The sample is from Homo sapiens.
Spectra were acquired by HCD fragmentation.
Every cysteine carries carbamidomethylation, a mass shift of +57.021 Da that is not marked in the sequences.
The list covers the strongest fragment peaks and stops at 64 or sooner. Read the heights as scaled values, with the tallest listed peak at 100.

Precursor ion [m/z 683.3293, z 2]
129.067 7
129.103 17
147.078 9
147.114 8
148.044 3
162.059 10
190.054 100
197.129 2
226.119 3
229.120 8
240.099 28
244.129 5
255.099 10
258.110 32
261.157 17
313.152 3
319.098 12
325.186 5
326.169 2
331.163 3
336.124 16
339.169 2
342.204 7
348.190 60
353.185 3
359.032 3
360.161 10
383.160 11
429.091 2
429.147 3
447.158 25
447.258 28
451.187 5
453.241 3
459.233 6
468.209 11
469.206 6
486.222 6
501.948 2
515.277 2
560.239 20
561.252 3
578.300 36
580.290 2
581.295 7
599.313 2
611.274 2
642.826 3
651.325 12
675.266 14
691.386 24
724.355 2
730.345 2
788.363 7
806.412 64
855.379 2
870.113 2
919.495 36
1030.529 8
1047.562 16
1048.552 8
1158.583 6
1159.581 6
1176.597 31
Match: [Acetyl]-M[Oxidation]EQIDIMVSNK 0.99
Modified residues: acetylation on the N-terminus and oxidation on M1
Elemental formula: C56H96N14O21S2
Calculated mass: 1364.6316 Da
Mass error: +9.1 ppm
Share of listed intensity explained: 86%
Backbone bonds with an ion: 10 of 10
Protein: Deuterosome assembly protein 1 (DEUP1, Q05D60)
Protein positions: 22-32
Observed mass: 1364.644 Da
Order taken from the database: none
Annotated peaks:
mz,ion
147.114,y1
261.157,y2
348.190,y3
447.258,y4
578.300,y5
691.386,y6
806.412,y7
919.495,y8
1047.562,y9
1176.597,y10
190.054,b1
319.098,b2
447.158,b3
560.239,b4
675.266,b5
788.363,b6
129.103,y1-H2O
244.129,y2-NH3
331.163,y3-NH3
1030.529,y9-NH3
515.277,y9-H2O++
1158.583,y10-H2O
1159.581,y10-NH3
580.290,y10-NH3++
255.099,b2-CH4SO
383.160,b3-CH4SO
429.147,b3-H2O
611.274,b5-CH4SO
724.355,b6-CH4SO
162.059,a1
651.325,precursor-CH4SO++
229.120,internal ID
240.099,internal EQ-H2O
258.110,internal EQ
342.204,internal IDI
360.161,internal DIM
459.233,internal DIMV
486.222,internal EQID